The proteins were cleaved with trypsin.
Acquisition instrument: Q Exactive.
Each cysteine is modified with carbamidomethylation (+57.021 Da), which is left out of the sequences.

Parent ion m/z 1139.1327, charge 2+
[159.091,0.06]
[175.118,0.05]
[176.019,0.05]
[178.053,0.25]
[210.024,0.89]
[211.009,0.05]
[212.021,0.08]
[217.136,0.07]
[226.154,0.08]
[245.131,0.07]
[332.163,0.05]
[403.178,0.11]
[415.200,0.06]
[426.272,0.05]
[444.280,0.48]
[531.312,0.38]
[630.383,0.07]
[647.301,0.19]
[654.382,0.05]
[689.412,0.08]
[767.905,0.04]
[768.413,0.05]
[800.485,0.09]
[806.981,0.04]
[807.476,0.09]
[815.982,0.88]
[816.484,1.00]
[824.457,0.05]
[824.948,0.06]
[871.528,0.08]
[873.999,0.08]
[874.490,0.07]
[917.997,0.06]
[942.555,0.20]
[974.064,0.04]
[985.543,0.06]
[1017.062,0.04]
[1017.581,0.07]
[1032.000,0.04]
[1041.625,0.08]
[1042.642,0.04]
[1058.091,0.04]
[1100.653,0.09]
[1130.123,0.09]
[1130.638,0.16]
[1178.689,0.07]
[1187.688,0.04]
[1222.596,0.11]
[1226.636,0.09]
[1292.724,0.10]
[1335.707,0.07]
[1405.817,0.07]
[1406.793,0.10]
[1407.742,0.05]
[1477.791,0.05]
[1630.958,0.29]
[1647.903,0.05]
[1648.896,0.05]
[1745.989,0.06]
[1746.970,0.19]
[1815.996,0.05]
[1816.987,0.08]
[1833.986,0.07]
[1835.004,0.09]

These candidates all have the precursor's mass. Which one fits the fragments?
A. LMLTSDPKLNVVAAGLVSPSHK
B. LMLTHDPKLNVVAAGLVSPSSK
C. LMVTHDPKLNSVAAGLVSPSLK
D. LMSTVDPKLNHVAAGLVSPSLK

The answer is LMSTVDPKLNHVAAGLVSPSLK, option D.

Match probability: 99%
Assignments:
- 816.484: y16^2 iso1
- 815.982: y16^2
- 444.280: y4
- 531.312: y5
- 1630.958: y16
- 942.555: y10
- 647.301: b6
- 1746.970: b17
- 1130.638: prec-17^2
- 1292.724: y13
- 800.485: y8
- 807.476: y16-17^2
- 1130.123: prec-18^2
- 1835.004: b18 iso1
- 226.154: int PK
- 1816.987: b18-17
- 873.999: b17^2
- 871.528: y9
- 1041.625: y11
- 689.412: int PKLNHV
- 217.136: a2
- 630.383: y6
- 1335.707: b12
- 1405.817: y14
- 245.131: b2
- 1178.689: y12
- 1833.986: b18
- 985.543: b9
- 1745.989: y17
- 415.200: b4-18
- 1648.896: b16 iso1
- 426.272: y4-18
- 824.457: b16^2
- 332.163: b3
- 1477.791: b14
- 1647.903: b16
- 1815.996: b18-18
- 768.413: b15^2 iso1
- 1017.062: y20^2
- 767.905: b15^2
- 806.981: y16-18^2